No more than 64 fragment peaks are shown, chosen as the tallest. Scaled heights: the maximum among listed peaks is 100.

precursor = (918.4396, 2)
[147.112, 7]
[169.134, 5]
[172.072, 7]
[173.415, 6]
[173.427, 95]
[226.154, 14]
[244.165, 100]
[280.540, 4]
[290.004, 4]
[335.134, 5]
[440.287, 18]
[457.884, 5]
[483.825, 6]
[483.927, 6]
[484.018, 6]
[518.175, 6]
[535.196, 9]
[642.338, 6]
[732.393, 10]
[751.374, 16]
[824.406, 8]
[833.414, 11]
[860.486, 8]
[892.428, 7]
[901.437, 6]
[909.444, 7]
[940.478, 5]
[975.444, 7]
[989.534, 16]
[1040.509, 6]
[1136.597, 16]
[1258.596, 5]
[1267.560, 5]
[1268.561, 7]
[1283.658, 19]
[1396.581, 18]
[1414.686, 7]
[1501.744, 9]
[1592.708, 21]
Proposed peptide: GNYSMFFEKYEPVPK
P(correct): 99%
Mods: none
Calculated monoisotopic mass: 1834.8600 Da
Error: +2.5 ppm
Neutral mass: 1834.865 Da
Order not fixed by the main ion series: G1-N2, P12-V13
Matched peaks:
147.112 → y(1)
244.165 → y(2)
440.287 → y(4)
732.393 → y(6)
860.486 → y(7)
989.534 → y(8)
1136.597 → y(9)
1283.658 → y(10)
642.338 → y(10)++
1414.686 → y(11)
1501.744 → y(12)
751.374 → y(12)++
172.072 → b(2)
335.134 → b(3)
1267.560 → b(10)
1396.581 → b(11)
1592.708 → b(13)
226.154 → y(2)-H2O
824.406 → y(13)-NH3++
535.196 → b(5)-H2O
909.444 → prec-H2O++
1268.561 → b(10) iso1

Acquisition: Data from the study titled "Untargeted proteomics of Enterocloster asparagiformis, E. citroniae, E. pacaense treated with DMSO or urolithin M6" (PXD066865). Proteolytic enzyme: trypsin. Acquisition instrument: Orbitrap Fusion.